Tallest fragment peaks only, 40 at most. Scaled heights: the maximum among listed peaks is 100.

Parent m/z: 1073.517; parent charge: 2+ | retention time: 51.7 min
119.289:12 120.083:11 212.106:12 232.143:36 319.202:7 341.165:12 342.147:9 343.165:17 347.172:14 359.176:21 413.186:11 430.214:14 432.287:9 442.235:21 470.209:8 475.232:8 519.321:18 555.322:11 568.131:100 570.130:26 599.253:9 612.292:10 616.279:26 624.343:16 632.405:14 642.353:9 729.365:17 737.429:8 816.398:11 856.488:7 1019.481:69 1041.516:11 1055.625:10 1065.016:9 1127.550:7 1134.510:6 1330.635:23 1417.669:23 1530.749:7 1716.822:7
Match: NPFAGEISPVDPYFHQN[Deamidated]GR (99%)
Modified residues: deamidation on N17; Molecular formula: C97H136N26O30; Theoretical neutral mass: 2144.9916 Da; Explained intensity: 55%; Order not shown by the fragments: N1-P2, G5-E6, P9-V10, P12-F14, G18-R19
Peaks accounted for:
| m/z | ion |
|---|---|
| 120.083 | imm F |
| 212.106 | b2 |
| 232.143 | y2 |
| 341.165 | b3-H2O |
| 342.147 | b3-NH3 |
| 347.172 | y3 |
| 359.176 | b3 |
| 413.186 | b4-NH3 |
| 430.214 | b4 |
| 470.209 | b5-NH3 |
| 475.232 | y4 |
| 599.253 | b6-NH3 |
| 612.292 | y5 |
| 616.279 | b6 |
| 729.365 | b7 |
| 816.398 | b8 |
| 1019.481 | y8 |
| 1127.550 | b11 |
| 1134.510 | y9 |
| 1330.635 | y11 |
| 1417.669 | y12 |
| 1530.749 | y13 |
| 1716.822 | y15 |

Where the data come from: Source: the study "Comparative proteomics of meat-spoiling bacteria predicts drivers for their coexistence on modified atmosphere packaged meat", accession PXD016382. The sample: material: bacterial cells; medium: meat simulation medium; time: exponential growth phase. The digesting enzyme was trypsin. The instrument was Q Exactive HF-X, and the fragmentation method was HCD.